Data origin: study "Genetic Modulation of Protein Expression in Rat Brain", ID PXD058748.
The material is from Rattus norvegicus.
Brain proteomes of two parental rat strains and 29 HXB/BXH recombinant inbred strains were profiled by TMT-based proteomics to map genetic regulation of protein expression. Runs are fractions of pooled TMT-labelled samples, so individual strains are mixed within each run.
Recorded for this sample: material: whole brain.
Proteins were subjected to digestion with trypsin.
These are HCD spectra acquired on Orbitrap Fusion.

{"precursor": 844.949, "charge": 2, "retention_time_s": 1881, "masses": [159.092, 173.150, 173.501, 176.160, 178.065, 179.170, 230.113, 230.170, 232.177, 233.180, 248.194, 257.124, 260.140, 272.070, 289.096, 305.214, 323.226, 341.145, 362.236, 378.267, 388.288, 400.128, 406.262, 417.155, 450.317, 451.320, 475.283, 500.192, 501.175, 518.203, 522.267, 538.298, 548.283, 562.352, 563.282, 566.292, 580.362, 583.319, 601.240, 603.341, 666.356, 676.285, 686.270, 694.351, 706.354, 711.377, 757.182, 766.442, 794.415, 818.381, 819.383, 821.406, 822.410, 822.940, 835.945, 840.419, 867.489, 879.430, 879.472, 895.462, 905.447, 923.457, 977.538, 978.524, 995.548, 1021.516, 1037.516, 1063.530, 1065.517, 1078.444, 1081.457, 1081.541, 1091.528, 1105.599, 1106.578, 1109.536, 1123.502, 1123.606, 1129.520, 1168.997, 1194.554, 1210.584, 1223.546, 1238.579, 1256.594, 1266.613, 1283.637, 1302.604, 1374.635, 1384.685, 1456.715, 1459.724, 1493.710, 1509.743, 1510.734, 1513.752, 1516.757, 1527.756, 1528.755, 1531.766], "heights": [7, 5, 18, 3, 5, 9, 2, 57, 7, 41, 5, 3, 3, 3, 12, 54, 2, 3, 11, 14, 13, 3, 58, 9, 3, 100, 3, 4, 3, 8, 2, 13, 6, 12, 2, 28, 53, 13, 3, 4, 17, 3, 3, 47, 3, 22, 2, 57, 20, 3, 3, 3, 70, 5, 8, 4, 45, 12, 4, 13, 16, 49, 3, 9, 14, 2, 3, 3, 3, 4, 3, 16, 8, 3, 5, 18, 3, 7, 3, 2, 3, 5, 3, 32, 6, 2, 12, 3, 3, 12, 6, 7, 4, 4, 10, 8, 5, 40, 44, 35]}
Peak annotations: y1 (451.32) | y2 (580.36) | y3 (766.44) | y4 (867.49) | y5 (995.55) | y6 (1123.61) | y7 (1283.64) | b1 (406.26) | b2 (566.29) | b3 (694.35) | b4 (822.41) | b5 (923.46) | b6 (1109.54) | b7 (1238.58) | y2-H2O (562.35) | y5-H2O (977.54) | y5-NH3 (978.52) | y6-H2O (1105.60) | y6-NH3 (1106.58) | y7-NH3 (1266.61) | b2-H2O (548.28) | b5-H2O (905.45) | b6-H2O (1091.53) | a1 (378.27) | a2 (538.30) | a3 (666.36) | a4 (794.42) | a5 (895.46) | a6 (1081.54) | a7 (1210.58) | precursor-H2O++ (835.95) | int QT (230.11) | int QQ (257.12) | int C(cam)Q (289.10) | int C(cam)QQ (417.16) | int C(cam)QQT (518.20) | immonium W (159.09) | intact tag (305.21)
Likeliest peptide: (tmtpro)-TC(cam)QQTWEK(tmtpro), 99%
Elemental formula: C61[13C]14H119N15[15N]4O22S
Theoretical neutral mass: 1687.8849 Da
Explained intensity: 63%
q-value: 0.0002
Protein match: V-type proton ATPase subunit C 1 (Atp6v1c1, Q5FVI6)
Precursor neutral mass: 1687.883 Da
Stretches of unproven order: none